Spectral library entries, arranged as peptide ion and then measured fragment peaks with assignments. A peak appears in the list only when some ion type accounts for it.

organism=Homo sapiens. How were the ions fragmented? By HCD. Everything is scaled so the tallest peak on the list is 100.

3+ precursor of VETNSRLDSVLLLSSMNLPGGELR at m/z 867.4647
102.056	5	imm(E)
104.054	8	imm(M)
175.120	11	y1
185.165	4	int VL-CO
199.181	10	int LL-CO
200.140	7	int NL-CO
201.124	17	a2
212.104	5	int PGG
213.160	4	int VL
227.176	12	int LL
228.134	7	int NL
229.119	10	b2
246.090	5	int MN
271.177	6	y2-NH3
288.203	12	y2
312.158	10	b3-H2O
417.248	5	y3
501.748	6	b9++
531.289	7	y5
542.279	9	b10-H2O++
551.283	11	b10++
598.818	5	b11-H2O++
607.824	25	b11++
611.314	5	y6-NH3
628.343	100	y6
664.369	14	b12++
664.868	15	b12++ isotope
720.905	6	b13++
741.432	15	y7
838.433	6	y8-NH3
855.475	31	y8
915.447	6	b8
984.467	5	b9-H2O
986.517	19	y9
1002.494	11	b9
1056.521	6	y10-NH3
1073.545	27	y10
1101.557	26	b10
1143.565	6	y11-NH3
1160.575	33	y11
1186.631	4	y22++
1214.641	28	b11
1273.667	10	y12
1327.729	21	b12
1440.802	10	b13
How sure: 0.99

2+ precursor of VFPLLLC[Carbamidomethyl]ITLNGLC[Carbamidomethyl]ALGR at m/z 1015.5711
120.081	68	imm(F)
133.043	8	imm(C(cam))
143.118	8	int GL-CO
171.114	7	int GL
175.120	20	y1
183.150	64	int PL-CO
197.129	8	int IT-H2O
199.181	9	int LL-CO
200.140	5	int LN-CO
211.145	100	int PL
215.139	5	int IT
217.134	5	int FP-CO
219.150	29	a2
227.176	11	int LL
228.135	7	int LN
232.141	40	y2
242.151	9	int ALG
245.130	8	int FP
246.129	6	int LC[Carbamidomethyl]-CO
247.145	30	b2
274.122	10	int LC[Carbamidomethyl]
324.229	96	int PLL
344.198	34	b3
345.225	10	y3
358.214	9	int FPL
387.207	10	int LLC[Carbamidomethyl]
416.263	12	y4
429.287	7	a4
437.314	33	int PLLL
457.283	21	b4
471.302	13	int FPLL
542.374	14	a5
570.365	30	b5
576.295	22	y5
597.345	17	int PLLLC[Carbamidomethyl]
655.454	6	a6
683.451	20	b6
689.373	7	y6
710.429	11	int PLLLC[Carbamidomethyl]I
746.401	35	y7
860.443	51	y8
883.989	7	y16-NH3++
892.505	33	y16++
973.529	32	y9
1057.558	7	y10-NH3
1074.575	78	y10
1187.660	45	y11
1330.655	6	y12-NH3
1347.691	92	y12
1460.774	73	y13
1573.861	27	y14
1784.008	11	y16
How sure: 0.99

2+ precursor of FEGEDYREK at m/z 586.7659
102.055	8	imm(E)
112.087	2	imm(R-NH3)
120.081	100	imm(F)
129.103	19	y1-H2O
130.087	10	y1-NH3
136.076	6	imm(Y)
147.113	17	y1
159.077	2	int EG-CO
169.061	2	int EG-H2O
187.071	2	int EG
249.124	65	a2
258.145	13	y2-H2O
276.156	15	y2
277.118	24	b2
334.140	5	b3
355.674	1	y5++
432.254	1	y3
440.184	1	b7-H2O++
448.711	14	y7++
504.227	11	y8-H2O++
513.229	11	y8++
577.770	1	prec-H2O++
595.322	22	y4
710.349	11	y5
839.389	5	y6
878.394	4	y7-H2O
879.389	5	y7-NH3
896.412	63	y7
1007.437	4	y8-H2O
1025.451	15	y8
How sure: 0.99

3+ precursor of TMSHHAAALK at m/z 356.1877
104.054	13	imm(M)
110.072	100	imm(H)
129.103	68	y1-H2O
130.087	55	y1-NH3
147.113	67	y1
205.101	36	a2
214.119	7	int AAA
233.097	4	b2
260.198	18	y2
280.142	6	int HAA
297.627	2	b5++
305.687	9	y6++
331.233	7	y3
344.148	8	int SHH-H2O
351.179	14	int HAAA
362.158	7	int SHH
374.219	19	y7++
402.272	10	y4
417.734	27	y8++
433.195	7	int SHHA
473.310	13	y5
474.247	2	y9-H2O++
483.254	11	y9++
610.372	29	y6
How sure: 0.99